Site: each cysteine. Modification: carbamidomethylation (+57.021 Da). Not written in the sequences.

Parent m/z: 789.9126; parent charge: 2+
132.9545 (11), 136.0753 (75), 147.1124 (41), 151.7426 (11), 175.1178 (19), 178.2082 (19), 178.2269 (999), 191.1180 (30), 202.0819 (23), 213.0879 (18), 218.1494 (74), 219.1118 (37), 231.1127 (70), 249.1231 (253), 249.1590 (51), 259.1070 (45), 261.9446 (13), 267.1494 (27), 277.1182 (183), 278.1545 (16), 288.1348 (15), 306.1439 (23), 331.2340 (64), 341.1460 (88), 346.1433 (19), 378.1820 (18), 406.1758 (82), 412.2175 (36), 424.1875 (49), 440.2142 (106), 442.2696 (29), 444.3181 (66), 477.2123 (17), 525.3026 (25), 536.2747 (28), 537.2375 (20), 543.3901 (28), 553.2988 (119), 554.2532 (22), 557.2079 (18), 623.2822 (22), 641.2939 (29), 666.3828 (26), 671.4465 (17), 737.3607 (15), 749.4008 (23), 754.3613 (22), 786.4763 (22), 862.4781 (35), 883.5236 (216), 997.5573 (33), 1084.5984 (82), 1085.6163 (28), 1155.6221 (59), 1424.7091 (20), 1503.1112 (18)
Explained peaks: {"a2": 249.1231, "y8": 883.5236, "b2": 277.1182, "PDQVI internal": 553.2988, "PDQV internal": 440.2142, "PDQ internal": 341.1460, "y10": 1084.5984, "b3-H2O": 406.1758, "y2": 218.1494, "y4": 444.3181, "y3": 331.2340, "y11": 1155.6221, "b3": 424.1875, "b2-H2O": 259.1070, "y1": 147.1124, "y9": 997.5573, "y8^2": 442.2696, "y5": 543.3901, "PDQVII internal": 666.3828, "FAS internal": 306.1439, "y7": 786.4763, "y6": 671.4465, "b4-H2O": 477.2123, "FAS-H2O internal": 288.1348}
Likeliest peptide: EFFASNPDQVIIAK (almost certain, 99%)
PTMs: none
Molecular formula: C73H111N17O22
Cleavages seen: 12 of 13
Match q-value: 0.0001
Organism: Arabidopsis thaliana
Precursor neutral mass: 1577.811 Da

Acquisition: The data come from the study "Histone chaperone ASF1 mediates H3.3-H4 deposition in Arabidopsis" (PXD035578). Species: Arabidopsis thaliana. Recorded for this sample: strain: Col-0; method: IP-MS, 140 min gradient, Orbitrap. Digested with trypsin. Peptide fragmentation: HCD.